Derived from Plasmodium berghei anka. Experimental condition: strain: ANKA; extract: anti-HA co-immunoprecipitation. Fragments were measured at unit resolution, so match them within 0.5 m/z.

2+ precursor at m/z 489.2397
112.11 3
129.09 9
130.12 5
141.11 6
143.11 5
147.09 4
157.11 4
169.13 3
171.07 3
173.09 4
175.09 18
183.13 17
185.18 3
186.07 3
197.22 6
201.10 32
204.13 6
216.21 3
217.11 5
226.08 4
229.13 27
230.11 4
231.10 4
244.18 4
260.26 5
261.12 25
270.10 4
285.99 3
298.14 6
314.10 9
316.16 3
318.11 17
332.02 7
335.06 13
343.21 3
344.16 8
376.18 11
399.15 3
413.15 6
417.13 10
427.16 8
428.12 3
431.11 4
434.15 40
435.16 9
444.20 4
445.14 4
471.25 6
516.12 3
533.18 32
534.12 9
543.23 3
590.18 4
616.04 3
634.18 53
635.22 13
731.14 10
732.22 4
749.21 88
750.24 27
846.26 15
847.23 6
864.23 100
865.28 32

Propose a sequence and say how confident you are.
IDDTVVC(cam)R - 0.99

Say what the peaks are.
175.09 is y1+ +R | 335.06 is y2+ +C(cam) | 434.15 is y3+ +V | 533.18 is y4+ +V | 634.18 is y5+ +T | 749.21 is y6+ +D | 864.23 is y7+ +D | 229.13 is b2+ +ID | 344.16 is b3+ +D | 445.14 is b4+ +T | 157.11 is y1-H2O+ | 731.14 is y6-H2O+ | 846.26 is y7-H2O+ | 427.16 is b4-H2O+ | 201.10 is a2+ | 316.16 is a3+ | 318.11 is y2-NH3+ or y5++ | 417.13 is y3-NH3+ or a4+ | 435.16 is y3+ iso1 | 534.12 is y4+ iso1 | 635.22 is y5+ iso1 | 750.24 is y6+ iso1 | 865.28 is y7+ iso1

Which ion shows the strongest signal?
m/z 864.23 represents y7+, namely the last 7 residues (DDTVVCR), charge 1+.